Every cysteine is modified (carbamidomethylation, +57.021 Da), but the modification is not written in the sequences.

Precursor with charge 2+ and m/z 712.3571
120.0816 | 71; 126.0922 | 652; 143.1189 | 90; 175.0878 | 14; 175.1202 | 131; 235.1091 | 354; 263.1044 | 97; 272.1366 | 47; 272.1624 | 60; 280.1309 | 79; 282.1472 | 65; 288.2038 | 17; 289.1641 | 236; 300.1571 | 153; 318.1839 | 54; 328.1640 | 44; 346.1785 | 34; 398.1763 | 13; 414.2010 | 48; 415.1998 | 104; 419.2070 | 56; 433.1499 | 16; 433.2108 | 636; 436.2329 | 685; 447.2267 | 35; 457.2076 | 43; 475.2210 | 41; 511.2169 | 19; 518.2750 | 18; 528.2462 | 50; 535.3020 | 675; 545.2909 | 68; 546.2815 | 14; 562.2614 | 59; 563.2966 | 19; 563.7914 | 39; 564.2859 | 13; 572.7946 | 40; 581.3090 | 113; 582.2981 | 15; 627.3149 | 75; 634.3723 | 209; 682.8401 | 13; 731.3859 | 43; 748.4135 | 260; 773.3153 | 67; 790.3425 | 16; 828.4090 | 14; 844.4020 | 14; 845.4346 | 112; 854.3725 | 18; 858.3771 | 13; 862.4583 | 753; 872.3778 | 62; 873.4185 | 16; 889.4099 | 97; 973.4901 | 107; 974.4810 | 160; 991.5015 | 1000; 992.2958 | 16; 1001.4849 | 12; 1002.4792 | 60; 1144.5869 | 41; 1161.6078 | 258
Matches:
#1 DFK[Acetyl]ENNVVFNR	99%
Modifications: acetylation on K3
Molecular formula: C63H94N18O20
Intensity explained: 92%
Stretches of unproven order: D1-F2
Fragment annotation: imm. F = 120.0816; imm. K(ac)-NH3 = 126.0922; imm. K(ac) = 143.1189; y1 = 175.1202; a2 = 235.1091; b2 = 263.1044; y2-NH3 = 272.1366; K[Acetyl]E-CO internal = 272.1624; K[Acetyl]E-H2O internal = 282.1472; y2 = 289.1641; K[Acetyl]E internal = 300.1571; FK[Acetyl] internal = 318.1839; NNV internal = 328.1640; K[Acetyl]EN internal = 414.2010; b3-H2O = 415.1998; y3-NH3 = 419.2070; b3 = 433.2108; y3 = 436.2329; FK[Acetyl]E internal = 447.2267; ENNV internal = 457.2076; y4-NH3 = 518.2750; K[Acetyl]ENN internal = 528.2462; y4 = 535.3020; y9-NH3^2 = 572.7946; y9^2 = 581.3090; y5 = 634.3723; y6-NH3 = 731.3859; y6 = 748.4135; b6-NH3 = 773.3153; b6 = 790.3425; y7-NH3 = 845.4346; y7 = 862.4583; b7-NH3 = 872.3778; b7 = 889.4099; y8-H2O = 973.4901; y8-NH3 = 974.4810; y8 = 991.5015; y9-NH3 = 1144.5869; y9 = 1161.6078

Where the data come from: The sample comes from Homo sapiens. The protease used was trypsin. Fragmentation mode: HCD.